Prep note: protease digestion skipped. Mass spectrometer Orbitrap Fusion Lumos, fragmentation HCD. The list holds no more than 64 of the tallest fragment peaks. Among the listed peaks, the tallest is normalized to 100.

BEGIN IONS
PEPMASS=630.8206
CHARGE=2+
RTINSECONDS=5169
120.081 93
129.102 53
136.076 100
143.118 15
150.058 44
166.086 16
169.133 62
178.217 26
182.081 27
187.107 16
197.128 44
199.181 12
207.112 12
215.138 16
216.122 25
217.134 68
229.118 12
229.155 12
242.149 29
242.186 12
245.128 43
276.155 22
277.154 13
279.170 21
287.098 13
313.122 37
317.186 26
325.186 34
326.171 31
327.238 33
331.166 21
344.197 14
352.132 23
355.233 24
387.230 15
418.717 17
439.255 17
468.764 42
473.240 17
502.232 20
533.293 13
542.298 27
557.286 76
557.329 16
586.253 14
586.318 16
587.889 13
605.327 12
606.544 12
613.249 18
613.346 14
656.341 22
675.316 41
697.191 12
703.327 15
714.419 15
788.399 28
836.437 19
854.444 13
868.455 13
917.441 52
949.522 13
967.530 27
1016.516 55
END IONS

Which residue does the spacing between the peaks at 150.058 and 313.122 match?
Between the peaks lies a gap of 163.064, matching tyrosine (Y), for which the residue mass is 163.063.

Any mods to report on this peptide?
No, none.

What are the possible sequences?
1) FPVEIKSFYM (very high)

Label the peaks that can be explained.
y1 +M = 150.06, y2 +Y = 313.12, y5 +KSF = 675.32, y6 +I = 788.40, y7 +E = 917.44, y8 +V = 1016.52, y9++ +P = 557.29, b2 +FP = 245.13, b3 +V = 344.20, b4 +E = 473.24, b5 +I = 586.32, b6 +K = 714.42, a2 = 217.13, int(PV-CO) = 169.13, int(PV) = 197.13, int(VE) = 229.12, int(IK) = 242.19, int(PVE) = 326.17, int(PVEI) = 439.26, imm F = 120.08, imm Y = 136.08